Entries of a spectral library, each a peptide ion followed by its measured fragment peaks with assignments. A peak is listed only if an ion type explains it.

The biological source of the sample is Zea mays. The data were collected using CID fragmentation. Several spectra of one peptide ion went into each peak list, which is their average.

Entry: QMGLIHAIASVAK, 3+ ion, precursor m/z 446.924
218.147=324 y2
243.080=141 b2-NH3
299.119=160 b3-H2O
331.674=334 b6-H2O²⁺
343.193=203 int(AIAS)
367.196=428 b7-H2O²⁺
393.218=389 int(HAIA)
404.244=192 y4
412.194=365 b4-H2O
432.734=173 b8²⁺
475.286=388 y5
525.275=838 b5-H2O
561.304=230 b11²⁺
588.367=373 y6
659.405=1000 y7
663.314=310 b6-NH3
733.374=330 b7-H2O
734.360=178 b7-NH3
796.458=533 y8
847.446=219 b8-NH3
Probability: 99%